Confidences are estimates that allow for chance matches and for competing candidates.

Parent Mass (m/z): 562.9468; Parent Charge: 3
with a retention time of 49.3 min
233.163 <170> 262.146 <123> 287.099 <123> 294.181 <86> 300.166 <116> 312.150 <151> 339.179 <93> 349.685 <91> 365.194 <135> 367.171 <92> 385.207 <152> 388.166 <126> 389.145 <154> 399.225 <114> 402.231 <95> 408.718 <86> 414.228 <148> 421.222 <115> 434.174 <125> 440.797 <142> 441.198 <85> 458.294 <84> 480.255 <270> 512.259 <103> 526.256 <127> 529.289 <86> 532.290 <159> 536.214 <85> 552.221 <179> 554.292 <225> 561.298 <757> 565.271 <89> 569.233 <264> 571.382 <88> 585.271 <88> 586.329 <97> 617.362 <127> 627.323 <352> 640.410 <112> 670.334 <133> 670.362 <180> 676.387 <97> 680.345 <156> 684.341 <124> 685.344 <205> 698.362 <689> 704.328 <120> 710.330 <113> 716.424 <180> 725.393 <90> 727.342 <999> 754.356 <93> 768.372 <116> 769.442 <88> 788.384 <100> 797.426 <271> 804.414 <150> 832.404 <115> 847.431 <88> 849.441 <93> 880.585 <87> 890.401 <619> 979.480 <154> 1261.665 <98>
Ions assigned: y2 = 294.181, y6 = 727.342, y7 = 890.401, b4 = 367.171, b5 = 480.255, b6 = 627.323, b7 = 698.362, b7²⁺ = 349.685, b8 = 797.426, b7-H2O = 680.345, a4 = 339.179, a7 = 670.362, GDN internal = 287.099
Plausible peptides:
- AGTHIFAVYGDNFFK (99%)
Molecular formula: C81H111N19O21
Calculated mass: 1685.8202 Da
Matched intensity: 37%
Cleavages seen: 7 of 14
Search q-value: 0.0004
Observed mass: 1685.819 Da
Order not fixed by the main ion series: A1-H4, G10-F13, F14-K15

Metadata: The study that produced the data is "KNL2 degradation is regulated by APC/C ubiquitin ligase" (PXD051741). The biological material was derived from Arabidopsis thaliana. Conditions of this sample: extract: IgG bead affinity purification, in-gel tryptic digest. The protein sample was treated with trypsin for digestion. Spectrometer: maXis.